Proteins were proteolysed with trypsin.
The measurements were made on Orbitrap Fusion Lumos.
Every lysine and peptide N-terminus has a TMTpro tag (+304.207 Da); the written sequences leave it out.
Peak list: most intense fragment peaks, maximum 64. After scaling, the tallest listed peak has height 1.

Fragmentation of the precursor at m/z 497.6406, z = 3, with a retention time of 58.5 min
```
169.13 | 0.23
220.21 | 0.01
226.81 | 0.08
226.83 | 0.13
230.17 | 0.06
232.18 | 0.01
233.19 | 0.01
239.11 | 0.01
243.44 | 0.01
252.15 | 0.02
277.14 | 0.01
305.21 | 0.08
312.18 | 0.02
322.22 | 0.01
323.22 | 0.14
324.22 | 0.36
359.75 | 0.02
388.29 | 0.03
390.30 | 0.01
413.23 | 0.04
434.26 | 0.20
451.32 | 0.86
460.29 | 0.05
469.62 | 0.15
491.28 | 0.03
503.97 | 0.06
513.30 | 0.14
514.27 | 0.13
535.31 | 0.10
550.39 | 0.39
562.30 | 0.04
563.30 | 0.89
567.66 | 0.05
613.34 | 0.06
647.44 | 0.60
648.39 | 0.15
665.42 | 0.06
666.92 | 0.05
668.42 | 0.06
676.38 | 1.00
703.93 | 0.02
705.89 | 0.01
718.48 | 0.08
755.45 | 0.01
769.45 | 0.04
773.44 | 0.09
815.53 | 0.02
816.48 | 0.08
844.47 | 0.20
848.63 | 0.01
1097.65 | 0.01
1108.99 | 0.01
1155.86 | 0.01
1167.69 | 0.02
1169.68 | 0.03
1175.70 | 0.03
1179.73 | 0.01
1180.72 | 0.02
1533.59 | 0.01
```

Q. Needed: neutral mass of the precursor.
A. Result 1489.900 Da; calc: (m/z − 1.00728) × 3.

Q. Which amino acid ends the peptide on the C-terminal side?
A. That is lysine (K).

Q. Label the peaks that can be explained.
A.
tag ion 305.21
y3++ 324.22
y4++ 359.75
b1 434.26
y1 451.32
a2 535.31
y2 550.39
b2 563.30
y3 647.44
a3 648.39
b3 676.38
y4 718.48
b4 773.44
y5 815.53
a5 816.48
b5 844.47

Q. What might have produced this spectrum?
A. EELPAPVK
Confidence: 0.99

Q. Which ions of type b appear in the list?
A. b1, b2, b3, b4 and b5.

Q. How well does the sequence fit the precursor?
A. Using the theoretical m/z of 497.6407, one obtains an error of -0.1 ppm.